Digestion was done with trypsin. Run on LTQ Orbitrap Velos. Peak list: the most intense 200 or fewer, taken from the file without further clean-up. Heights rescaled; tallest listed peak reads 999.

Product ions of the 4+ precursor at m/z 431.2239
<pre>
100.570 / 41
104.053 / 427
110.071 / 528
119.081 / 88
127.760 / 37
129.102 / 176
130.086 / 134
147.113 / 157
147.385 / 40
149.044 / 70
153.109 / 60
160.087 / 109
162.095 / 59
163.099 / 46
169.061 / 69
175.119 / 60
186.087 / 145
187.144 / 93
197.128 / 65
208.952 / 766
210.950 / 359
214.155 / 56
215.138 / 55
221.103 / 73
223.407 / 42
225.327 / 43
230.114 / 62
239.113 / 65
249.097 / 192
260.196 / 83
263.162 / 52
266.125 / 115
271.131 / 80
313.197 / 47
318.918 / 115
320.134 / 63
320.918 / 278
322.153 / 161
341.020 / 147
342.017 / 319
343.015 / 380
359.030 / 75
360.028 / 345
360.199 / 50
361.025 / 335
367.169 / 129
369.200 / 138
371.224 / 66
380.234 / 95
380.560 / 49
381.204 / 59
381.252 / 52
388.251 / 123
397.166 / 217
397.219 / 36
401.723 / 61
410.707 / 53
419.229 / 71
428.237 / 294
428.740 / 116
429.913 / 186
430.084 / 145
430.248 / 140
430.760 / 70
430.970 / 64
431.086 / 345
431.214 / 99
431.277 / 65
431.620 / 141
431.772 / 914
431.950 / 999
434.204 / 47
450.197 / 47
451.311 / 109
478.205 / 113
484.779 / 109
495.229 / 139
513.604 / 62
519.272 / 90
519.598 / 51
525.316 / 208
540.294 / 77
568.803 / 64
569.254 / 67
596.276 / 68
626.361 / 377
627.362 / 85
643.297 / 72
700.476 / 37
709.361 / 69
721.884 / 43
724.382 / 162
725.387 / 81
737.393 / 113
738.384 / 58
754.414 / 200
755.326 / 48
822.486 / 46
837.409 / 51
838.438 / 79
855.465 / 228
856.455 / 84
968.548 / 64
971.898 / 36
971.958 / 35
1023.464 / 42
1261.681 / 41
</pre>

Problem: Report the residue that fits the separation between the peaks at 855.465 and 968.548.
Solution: The difference is 113.083, which corresponds to leucine or isoleucine (L/I), residue mass 113.084.

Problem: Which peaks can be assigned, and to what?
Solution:
104.053 Imm-M
110.071 Imm-H
129.102 y1-H2O+
130.086 y1-NH3+
147.113 y1+
230.114 int. ATG
260.196 y2+
263.162 y4++
367.169 int. QTH
369.200 y6-NH3++
371.224 y3-NH3+
388.251 y3+
397.166 b3+
419.229 y7-H2O++
428.237 y7++
428.740 y7++ iso1
434.204 b8++
450.197 b4-H2O+
484.779 y8++
495.229 int. QTHQ
525.316 y4+
540.294 y9-NH3++
568.803 y10-NH3++
569.254 b5+
626.361 y5+
627.362 y5+ iso1
737.393 y6-NH3+
754.414 y6+
838.438 y7-NH3+
855.465 y7+
968.548 y8+

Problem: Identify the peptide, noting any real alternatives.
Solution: MQHATGQLTQTHQLK [0.99]

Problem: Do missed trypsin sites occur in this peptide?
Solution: Zero.

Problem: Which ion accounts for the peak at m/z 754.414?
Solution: m/z 754.414 is assigned as y6+, that is, the last 6 residues (QTHQLK), charge 1+.